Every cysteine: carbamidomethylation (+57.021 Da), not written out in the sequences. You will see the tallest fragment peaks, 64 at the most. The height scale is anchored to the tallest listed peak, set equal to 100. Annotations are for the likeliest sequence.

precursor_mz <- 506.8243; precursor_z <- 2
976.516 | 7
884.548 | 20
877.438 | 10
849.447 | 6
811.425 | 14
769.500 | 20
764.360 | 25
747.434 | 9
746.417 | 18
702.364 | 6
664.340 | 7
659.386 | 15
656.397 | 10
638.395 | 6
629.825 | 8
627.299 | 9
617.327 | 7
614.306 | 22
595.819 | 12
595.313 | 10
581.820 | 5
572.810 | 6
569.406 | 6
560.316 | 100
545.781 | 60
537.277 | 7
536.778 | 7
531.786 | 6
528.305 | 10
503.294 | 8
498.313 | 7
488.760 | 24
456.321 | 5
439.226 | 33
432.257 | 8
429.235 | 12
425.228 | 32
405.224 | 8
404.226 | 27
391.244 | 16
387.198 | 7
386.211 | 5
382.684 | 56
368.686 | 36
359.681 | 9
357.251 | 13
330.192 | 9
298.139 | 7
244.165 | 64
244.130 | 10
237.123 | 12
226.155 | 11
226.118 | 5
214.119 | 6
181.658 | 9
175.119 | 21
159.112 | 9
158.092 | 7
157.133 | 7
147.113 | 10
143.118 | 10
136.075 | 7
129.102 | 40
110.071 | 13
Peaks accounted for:
- 129.102: y1-H2O+
- 147.113: y1+
- 226.118: b2-H2O+
- 226.155: y2-H2O+
- 244.130: b2+
- 244.165: y2+
- 357.251: y3+
- 456.321: y4+
- 498.313: prec-NH3++
- 569.406: y5+
- 638.395: b6-H2O+
- 656.397: b6+
- 884.548: y8+
Best match: KDTVIVLPK
Match probability: 0.99
Formula: C47H85N11O13; Calculated mass: 1011.6328 Da; Backbone bonds with an ion: 7 of 8; Organism: Mycobacterium tuberculosis; Measured neutral mass: 1011.634 Da; Stretches of unproven order: T3-V4
Another precursor seems to contribute: ERHFGHIVNVSSVGVQTR, 4+, precursor 506.27. Ions: y1+ 175.119, y3+ 404.226, y4+ 503.294, y5+ 560.316, b5+ 627.299, y6+ 659.386, y7+ 746.417, b6+ 764.360, b8+ 976.516

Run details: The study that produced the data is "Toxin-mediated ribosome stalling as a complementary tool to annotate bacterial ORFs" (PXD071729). Species sampled: Mycobacterium tuberculosis H37Rv. The enzyme used for digestion was trypsin. The peptides were measured on Orbitrap Eclipse.